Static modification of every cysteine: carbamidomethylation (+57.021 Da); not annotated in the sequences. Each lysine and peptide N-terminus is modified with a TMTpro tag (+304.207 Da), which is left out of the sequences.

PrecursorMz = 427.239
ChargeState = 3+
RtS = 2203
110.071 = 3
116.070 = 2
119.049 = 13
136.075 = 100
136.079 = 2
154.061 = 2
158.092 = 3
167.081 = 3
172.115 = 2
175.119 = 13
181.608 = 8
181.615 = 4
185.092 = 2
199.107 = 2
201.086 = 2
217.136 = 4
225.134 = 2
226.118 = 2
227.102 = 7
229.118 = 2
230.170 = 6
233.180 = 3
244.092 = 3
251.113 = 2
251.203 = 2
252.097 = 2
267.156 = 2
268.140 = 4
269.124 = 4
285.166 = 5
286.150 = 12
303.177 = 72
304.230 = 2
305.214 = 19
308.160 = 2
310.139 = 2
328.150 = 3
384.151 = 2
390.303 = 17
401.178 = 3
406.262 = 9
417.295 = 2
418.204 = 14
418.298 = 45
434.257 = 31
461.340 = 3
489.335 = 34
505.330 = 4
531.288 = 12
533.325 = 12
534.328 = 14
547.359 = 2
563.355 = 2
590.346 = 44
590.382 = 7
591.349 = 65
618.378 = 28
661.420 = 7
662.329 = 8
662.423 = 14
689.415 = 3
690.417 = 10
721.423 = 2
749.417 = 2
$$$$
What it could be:
1. LAEMLDQR, probability 99%
PTMs: only the fixed ones; Calculated monoisotopic mass: 1278.6927 Da; Intensity explained: 42%; Protein: E3 ubiquitin-protein ligase BRE1A (RNF20, Q5VTR2); Neutral mass: 1278.695 Da
Ions assigned:
158.092	y1-NH3
175.119	y1
285.166	y2-H2O
286.150	y2-NH3
303.177	y2
305.214	intact tag
390.303	a1
401.178	y3-NH3
418.204	y3
418.298	b1
461.340	a2
489.335	b2
531.288	y4
590.382	a3
618.378	b3
662.329	y5
721.423	a4
749.417	b4

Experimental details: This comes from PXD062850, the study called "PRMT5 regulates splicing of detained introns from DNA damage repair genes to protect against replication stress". Sample: Homo sapiens. Proteins were proteolysed with trypsin. Peptides were fragmented with HCD and the spectra were recorded on Orbitrap Eclipse.